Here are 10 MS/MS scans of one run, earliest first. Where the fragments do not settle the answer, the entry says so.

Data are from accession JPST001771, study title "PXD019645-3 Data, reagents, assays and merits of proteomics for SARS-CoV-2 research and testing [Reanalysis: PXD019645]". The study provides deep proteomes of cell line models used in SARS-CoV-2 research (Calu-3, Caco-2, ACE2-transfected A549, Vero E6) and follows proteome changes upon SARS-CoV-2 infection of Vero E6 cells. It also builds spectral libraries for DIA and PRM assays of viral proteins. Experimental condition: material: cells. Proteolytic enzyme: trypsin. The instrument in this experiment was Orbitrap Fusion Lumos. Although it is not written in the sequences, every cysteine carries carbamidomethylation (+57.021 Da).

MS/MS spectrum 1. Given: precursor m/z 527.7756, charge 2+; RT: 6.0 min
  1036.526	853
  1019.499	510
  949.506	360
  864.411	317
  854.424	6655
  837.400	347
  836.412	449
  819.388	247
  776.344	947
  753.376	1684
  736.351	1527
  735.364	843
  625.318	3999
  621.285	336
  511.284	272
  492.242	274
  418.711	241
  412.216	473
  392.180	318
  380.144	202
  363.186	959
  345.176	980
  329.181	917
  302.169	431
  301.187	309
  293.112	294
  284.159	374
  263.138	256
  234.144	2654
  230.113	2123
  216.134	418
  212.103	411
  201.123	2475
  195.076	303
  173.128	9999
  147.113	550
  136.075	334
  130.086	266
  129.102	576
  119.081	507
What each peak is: y1 +K 147.113; y2 +S 234.144; y3 +E 363.186; y5 +VY 625.318; y6 +Q 753.376; y7 +T 854.424; b2 +SL 201.123; b3 +T 302.169; y1-H2O 129.102; y1-NH3 130.086; y2-H2O 216.134; y3-H2O 345.176; y6-H2O 735.364; y6-NH3 736.351; y7-H2O 836.412; y7-NH3 837.400; y7-H2O^2+ 418.711; b3-H2O 284.159; b4-H2O 412.216; b5-H2O 511.284; a2 173.128; internal TQ-H2O 212.103; internal TQ 230.113; internal VY 263.138; internal YE 293.112; internal TQV 329.181; internal YES 380.144; internal VYE 392.180; internal TQVY 492.242; Imm-Y 136.075
Suggested sequence: SLTQVYESK
Chance of being right: 95%
Elemental formula: C46H75N11O17; Theoretical neutral mass: 1053.5342 Da; Order not shown by the fragments: S1-L2, V5-Y6

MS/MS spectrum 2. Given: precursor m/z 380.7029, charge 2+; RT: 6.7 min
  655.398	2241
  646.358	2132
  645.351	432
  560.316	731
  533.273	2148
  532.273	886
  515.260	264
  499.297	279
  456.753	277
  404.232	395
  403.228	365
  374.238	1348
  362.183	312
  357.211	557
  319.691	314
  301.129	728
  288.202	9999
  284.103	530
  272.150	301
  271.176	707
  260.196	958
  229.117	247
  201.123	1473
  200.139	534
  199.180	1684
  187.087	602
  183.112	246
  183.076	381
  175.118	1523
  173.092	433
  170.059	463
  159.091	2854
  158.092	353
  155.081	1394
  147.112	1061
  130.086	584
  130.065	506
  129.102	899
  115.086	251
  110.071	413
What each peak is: no assignments
Suggested sequence: unassigned

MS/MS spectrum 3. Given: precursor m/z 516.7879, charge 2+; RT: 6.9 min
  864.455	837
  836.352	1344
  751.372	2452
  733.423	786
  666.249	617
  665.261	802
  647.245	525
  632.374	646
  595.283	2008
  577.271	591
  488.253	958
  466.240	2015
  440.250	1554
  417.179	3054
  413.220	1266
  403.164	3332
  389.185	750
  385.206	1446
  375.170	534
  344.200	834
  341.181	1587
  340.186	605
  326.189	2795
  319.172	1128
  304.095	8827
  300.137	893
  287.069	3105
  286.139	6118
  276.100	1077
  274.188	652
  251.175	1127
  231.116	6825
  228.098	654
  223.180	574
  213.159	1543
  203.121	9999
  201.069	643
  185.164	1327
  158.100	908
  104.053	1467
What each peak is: y6 632.374; y7 +T 733.423; y3-NH3 344.200
Suggested sequence: EAVTGITVSR
Chance of being right: 60%

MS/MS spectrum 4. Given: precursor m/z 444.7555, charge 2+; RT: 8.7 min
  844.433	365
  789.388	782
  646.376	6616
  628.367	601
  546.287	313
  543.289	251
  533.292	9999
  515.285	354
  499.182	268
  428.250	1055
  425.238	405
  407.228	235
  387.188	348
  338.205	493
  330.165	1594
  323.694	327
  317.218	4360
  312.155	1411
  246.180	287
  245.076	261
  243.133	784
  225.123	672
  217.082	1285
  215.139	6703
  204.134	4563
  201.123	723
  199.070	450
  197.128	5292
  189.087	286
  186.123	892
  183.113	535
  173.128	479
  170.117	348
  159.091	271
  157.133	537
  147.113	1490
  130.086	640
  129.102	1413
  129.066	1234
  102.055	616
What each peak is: y1 +K 147.113; y2 +G 204.134; y3 +L 317.218; y5 +SE 533.292; y6 +L 646.376; y6^2+ 323.694; b2 +EI 243.133; y1-H2O 129.102; y1-NH3 130.086; y2-H2O 186.123; y4-H2O 428.250; y5-H2O 515.285; y6-H2O 628.367; b2-H2O 225.123; b3-H2O 338.205; b4-H2O 425.238; a1 102.055; a2 215.139; internal LS-CO 173.128; internal LS-H2O 183.113; internal SE-CO 189.087; internal SE-H2O 199.070; internal LS 201.123; internal SE 217.082; internal LSE-H2O 312.155; internal LSE 330.165; internal SELG 387.188
Suggested sequence: EILSELGK
Chance of being right: 85%
Elemental formula: C39H69N9O14; Theoretical neutral mass: 887.4964 Da; Order not shown by the fragments: E1-I2, S4-E5

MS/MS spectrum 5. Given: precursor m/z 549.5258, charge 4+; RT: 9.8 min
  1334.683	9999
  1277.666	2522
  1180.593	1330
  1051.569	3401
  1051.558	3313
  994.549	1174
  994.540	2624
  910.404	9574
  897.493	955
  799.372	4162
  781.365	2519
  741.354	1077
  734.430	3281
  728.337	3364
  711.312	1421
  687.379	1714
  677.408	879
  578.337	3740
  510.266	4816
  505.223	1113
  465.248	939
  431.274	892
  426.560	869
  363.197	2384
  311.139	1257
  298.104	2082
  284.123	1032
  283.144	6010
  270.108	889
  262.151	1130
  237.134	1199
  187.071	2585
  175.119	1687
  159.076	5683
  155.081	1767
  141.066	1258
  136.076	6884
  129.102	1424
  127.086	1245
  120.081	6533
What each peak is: no assignments
Suggested sequence: no reliable match

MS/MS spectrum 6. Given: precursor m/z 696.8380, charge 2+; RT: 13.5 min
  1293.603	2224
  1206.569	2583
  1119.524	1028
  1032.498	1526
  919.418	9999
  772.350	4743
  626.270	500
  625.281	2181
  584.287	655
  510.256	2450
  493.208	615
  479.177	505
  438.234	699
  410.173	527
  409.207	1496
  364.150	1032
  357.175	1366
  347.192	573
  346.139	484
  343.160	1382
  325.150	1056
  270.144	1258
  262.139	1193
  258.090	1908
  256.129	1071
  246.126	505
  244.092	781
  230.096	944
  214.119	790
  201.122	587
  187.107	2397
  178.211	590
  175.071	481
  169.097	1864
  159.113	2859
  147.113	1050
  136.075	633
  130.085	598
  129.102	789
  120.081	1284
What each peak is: no assignments
Suggested sequence: no peptide assigned

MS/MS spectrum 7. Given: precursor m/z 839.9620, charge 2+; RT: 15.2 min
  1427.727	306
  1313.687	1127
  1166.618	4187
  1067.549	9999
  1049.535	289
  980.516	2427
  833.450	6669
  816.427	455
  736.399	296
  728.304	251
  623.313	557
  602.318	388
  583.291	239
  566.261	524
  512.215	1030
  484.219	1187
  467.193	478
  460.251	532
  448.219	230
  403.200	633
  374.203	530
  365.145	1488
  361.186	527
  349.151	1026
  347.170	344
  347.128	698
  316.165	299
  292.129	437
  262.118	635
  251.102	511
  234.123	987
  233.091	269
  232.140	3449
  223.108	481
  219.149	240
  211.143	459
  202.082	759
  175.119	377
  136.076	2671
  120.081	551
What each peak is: no assignments
Suggested sequence: unassigned

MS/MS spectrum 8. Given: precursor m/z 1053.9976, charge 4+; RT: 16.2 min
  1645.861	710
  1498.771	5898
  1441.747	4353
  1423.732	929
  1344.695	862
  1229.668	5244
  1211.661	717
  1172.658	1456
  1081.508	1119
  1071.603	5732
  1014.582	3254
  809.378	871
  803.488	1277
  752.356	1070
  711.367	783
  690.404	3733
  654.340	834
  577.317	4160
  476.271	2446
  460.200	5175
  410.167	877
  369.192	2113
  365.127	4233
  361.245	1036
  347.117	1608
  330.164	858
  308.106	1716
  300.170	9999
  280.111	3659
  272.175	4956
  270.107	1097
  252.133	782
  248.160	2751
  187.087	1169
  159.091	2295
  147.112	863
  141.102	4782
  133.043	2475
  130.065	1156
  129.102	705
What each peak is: no assignments
Suggested sequence: none found

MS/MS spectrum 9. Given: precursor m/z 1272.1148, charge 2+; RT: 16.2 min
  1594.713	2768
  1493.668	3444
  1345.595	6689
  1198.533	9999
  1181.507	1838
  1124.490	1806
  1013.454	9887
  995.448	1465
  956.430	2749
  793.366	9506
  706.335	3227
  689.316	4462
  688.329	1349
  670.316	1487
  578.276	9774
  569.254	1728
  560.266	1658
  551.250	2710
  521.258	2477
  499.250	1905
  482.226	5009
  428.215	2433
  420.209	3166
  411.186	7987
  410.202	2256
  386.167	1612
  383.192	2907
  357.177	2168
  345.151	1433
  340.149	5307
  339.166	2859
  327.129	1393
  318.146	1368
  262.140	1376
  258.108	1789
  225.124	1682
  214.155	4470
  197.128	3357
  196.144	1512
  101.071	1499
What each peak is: no assignments
Suggested sequence: unassigned

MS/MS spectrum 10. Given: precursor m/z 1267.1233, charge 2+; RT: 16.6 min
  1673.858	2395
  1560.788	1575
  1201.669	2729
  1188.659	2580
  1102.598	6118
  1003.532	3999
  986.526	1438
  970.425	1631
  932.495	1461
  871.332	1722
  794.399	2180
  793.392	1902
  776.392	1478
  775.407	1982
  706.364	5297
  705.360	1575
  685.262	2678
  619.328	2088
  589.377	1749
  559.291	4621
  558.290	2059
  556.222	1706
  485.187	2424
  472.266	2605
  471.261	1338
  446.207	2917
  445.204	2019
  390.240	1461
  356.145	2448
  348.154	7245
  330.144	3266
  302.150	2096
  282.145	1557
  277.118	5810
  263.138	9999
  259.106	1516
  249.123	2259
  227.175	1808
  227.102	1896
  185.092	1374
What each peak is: no assignments
Suggested sequence: no reliable match